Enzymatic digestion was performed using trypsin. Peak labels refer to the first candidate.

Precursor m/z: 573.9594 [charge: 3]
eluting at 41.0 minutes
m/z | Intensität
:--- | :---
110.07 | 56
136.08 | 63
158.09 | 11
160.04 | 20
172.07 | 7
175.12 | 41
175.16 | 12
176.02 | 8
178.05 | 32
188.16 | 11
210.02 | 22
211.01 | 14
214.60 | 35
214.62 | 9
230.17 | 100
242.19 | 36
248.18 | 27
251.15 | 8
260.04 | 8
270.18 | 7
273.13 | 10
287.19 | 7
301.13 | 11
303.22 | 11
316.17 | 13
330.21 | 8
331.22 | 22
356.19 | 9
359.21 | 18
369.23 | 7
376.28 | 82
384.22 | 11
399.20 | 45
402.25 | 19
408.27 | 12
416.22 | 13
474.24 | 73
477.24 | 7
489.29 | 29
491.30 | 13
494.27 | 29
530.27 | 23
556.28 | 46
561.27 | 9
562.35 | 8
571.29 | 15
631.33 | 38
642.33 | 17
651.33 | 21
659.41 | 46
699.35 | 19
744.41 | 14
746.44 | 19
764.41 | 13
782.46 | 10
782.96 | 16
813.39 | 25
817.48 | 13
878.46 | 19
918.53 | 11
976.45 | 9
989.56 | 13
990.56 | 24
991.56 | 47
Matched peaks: immonium H 110.07 | immonium Y 136.08 | y1-NH3 158.09 | y1 175.12 | tag ion 230.17 | y5²⁺ 316.17 | a1 331.22 | b1 359.21 | b2 474.24 | y4-NH3 477.24 | y4 494.27 | b3 571.29 | y5 631.33 | b4 642.33 | b5 699.35 | y6 744.41 | b6 813.39 | b7 976.45
Leading candidate: [TMT6plex]-EDPAGNYIHYGVR
How sure: 99%
Next best: n/a
Mods: a TMT 6/10/11-plex tag on the N-terminus
Molecular formula: C74[13C]4H115N20[15N]O23
Calculated monoisotopic mass: 1718.8579 Da
Error: -0.9 ppm
Bonds covered: 10 of 12
Residues whose order the peaks leave open: Y10-V12